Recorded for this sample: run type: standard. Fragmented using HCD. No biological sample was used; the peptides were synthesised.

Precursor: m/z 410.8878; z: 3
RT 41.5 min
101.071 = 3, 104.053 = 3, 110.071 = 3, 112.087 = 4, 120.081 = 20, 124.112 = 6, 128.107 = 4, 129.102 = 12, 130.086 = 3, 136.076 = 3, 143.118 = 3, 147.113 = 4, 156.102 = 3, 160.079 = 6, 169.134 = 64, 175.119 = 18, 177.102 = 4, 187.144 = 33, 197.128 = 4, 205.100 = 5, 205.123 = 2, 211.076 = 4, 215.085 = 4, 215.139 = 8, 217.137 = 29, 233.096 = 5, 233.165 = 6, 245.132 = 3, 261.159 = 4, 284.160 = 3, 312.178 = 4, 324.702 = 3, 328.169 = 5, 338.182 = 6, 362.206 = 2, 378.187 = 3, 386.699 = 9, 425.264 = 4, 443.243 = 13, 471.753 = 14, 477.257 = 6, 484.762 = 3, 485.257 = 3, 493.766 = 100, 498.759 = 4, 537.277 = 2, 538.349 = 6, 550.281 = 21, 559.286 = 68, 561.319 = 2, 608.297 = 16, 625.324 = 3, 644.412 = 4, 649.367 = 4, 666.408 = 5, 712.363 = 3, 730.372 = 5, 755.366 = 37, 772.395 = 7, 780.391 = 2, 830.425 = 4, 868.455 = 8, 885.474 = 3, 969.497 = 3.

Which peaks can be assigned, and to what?
mz,ion
175.12,y1
338.18,y2
625.32,y4
772.40,y5
386.70,y5^2
885.47,y6
443.24,y6^2
493.77,y7^2
559.29,y8^2
245.13,b2
477.26,y3-NH3
608.30,y4-NH3
755.37,y5-NH3
378.19,y5-NH3^2
868.46,y6-NH3
969.50,y7-NH3
484.76,y7-H2O^2
485.26,y7-NH3^2
550.28,y8-H2O^2
328.17,b3-H2O
217.14,a2
187.14,int TL-CO
197.13,int TL-H2O
205.10,int MT-CO
215.09,int MT-H2O
215.14,int TL
233.10,int MT
233.17,int LF-CO
261.16,int LF
362.21,int TLF
104.05,imm M
112.09,imm R-NH3
120.08,imm F
136.08,imm Y

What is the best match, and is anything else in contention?
LMTLFMRYR - very strong, 99%

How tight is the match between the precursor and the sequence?
Error in ppm: +0.2 (calculated m/z 410.8877).

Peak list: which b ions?
b2.

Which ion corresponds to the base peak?
m/z 493.766 represents y7^2, namely the last 7 residues (TLFMRYR), charge 2+.